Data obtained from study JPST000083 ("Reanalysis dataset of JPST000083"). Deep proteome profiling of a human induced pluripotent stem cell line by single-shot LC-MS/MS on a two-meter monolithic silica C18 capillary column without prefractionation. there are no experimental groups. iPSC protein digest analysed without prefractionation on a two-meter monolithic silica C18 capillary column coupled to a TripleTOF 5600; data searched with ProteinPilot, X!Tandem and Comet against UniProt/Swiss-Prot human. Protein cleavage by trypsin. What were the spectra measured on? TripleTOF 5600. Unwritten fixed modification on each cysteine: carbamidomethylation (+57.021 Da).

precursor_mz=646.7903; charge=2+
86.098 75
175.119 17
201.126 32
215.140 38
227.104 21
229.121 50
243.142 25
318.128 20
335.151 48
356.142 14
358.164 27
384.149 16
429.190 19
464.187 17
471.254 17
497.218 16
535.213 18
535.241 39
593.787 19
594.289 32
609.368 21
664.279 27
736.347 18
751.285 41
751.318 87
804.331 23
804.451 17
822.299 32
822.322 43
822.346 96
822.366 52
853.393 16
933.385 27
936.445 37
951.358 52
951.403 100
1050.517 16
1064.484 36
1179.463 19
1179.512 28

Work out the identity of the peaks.
175.119 y1 +R, 335.151 y2 +C, 464.187 y3 +E, 535.241 y4 +A, 664.279 y5 +E, 751.318 y6 +S, 822.346 y7 +A, 951.403 y8 +E, 1064.484 y9 +I, 1179.512 y10 +D, 229.121 b2 +LD, 471.254 b4 +IE, 318.128 y2-NH3, 804.331 y7-H2O, 933.385 y8-H2O, 201.126 a2, 358.164 internal DIE, 86.098 imm. L/I

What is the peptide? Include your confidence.
LDIEASEAECR
Confidence: 0.99

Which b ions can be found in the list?
b2 and b4.

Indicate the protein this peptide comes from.
Microtubule-actin cross-linking factor 1, isoforms 1/2/3/4/5 (MACF1, Q9UPN3), residues 5179 to 5189.

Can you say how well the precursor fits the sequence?
Expected m/z 646.7930; deviation -4.2 ppm.

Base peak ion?
The ion observed at m/z 951.403 is y8. It represents the last 8 residues (EASEAECR), charge 1+.